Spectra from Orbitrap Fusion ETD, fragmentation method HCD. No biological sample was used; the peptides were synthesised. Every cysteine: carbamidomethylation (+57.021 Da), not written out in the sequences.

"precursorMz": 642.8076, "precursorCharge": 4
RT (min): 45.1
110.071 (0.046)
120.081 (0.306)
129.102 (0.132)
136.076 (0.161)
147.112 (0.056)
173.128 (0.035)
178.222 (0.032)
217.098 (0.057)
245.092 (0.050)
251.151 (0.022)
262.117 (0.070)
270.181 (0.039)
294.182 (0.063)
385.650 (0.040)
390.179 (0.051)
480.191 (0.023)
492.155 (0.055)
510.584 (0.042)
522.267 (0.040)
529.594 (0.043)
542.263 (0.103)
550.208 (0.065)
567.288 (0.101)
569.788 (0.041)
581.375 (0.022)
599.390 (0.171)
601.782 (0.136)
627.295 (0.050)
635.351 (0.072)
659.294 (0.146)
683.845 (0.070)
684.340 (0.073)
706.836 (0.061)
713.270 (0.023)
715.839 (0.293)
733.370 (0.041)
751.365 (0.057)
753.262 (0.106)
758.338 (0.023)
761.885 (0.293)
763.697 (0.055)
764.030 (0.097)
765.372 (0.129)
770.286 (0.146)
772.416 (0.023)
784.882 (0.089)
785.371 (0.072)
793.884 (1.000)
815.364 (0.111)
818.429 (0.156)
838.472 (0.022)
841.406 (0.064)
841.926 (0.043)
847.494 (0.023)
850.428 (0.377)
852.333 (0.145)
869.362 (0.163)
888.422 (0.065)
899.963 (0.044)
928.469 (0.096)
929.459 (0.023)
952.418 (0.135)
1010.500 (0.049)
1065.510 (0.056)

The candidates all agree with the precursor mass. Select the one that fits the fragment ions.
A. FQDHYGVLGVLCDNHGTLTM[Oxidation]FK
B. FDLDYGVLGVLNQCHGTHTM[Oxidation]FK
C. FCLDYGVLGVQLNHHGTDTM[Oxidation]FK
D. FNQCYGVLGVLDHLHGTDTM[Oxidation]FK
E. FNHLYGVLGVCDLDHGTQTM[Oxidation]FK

Answer D: FNQCYGVLGVLDHLHGTDTM[Oxidation]FK.

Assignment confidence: 99%
Fragment assignments: {"y14^2+": 793.88, "y15^2+": 850.43, "immonium F": 120.08, "y14-64^2+": 761.89, "y12^2+": 715.84, "b7": 869.36, "immonium Y": 136.08, "y15-64^2+": 818.43, "y11^2+": 659.29, "b6": 770.29, "b7-17": 852.33, "y10^2+": 601.78, "y8": 952.42, "y1-18": 129.10, "y13^2+": 765.37, "y7": 815.36, "b6-17": 753.26, "y4": 542.26, "y15^3+": 567.29, "y17^2+": 928.47, "y14-18^2+": 784.88, "y12-64^2+ isotope": 684.34, "y14-17^2+": 785.37, "b2": 262.12, "y12-64^2+": 683.85, "b4": 550.21, "y8-64": 888.42, "y2": 294.18, "y12-18^2+": 706.84, "y7-64": 751.37, "y9": 1065.51, "y1": 147.11, "b3": 390.18, "y11-64^2+": 627.30, "b2-17": 245.09, "immonium H": 110.07, "y16^2+": 899.96, "y14^3+": 529.59, "y15-17^2+": 841.93, "y13^3+": 510.58, "y13-64^2+": 733.37, "y10-64^2+": 569.79, "int. GVL": 270.18, "y6": 758.34, "b5": 713.27, "int. CYGV": 480.19, "int. HL": 251.15}